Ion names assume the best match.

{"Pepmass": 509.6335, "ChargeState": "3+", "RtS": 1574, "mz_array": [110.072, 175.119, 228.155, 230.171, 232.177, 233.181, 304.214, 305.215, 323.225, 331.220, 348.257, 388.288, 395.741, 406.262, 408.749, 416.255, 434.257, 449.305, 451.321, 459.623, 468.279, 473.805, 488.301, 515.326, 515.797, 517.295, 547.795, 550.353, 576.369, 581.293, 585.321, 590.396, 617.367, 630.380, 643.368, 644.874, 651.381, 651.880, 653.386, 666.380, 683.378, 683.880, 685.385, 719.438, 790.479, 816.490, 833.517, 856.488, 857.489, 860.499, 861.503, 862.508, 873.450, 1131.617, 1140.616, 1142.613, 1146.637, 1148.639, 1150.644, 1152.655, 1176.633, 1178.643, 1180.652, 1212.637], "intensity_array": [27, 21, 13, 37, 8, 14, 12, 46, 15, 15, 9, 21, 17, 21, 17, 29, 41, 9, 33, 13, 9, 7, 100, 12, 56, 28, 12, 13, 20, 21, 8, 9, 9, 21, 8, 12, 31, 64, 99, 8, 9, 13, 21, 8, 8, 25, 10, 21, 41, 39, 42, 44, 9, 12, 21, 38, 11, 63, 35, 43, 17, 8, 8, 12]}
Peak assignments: 451.321 [y1] | 304.214 [y2(2+)] | 833.517 [y4] | 473.805 [y5(2+)] | 434.257 [b1] | 581.293 [b2] | 590.396 [y2-NH3] | 719.438 [y3-NH3] | 816.490 [y4-NH3] | 408.749 [y4-NH3(2+)] | 517.295 [b2-CH4SO] | 630.380 [b3-CH4SO] | 406.262 [a1] | 666.380 [a3] | 488.301 [parent-CH4SO(3+)] | 305.215 [intact tag]
Best hit: (tmtpro)-EM(ox)IPERK(tmtpro)
Match confidence: fairly high, 90%
Calculated mass: 1525.8783 Da; Precursor error: +0.2 ppm; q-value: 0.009

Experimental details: Experimental condition: organism: Homo sapiens; influenza A virus; strain: A549; material: cells; fraction: F14. Proteolysis: trypsin. Ions fragmented via HCD.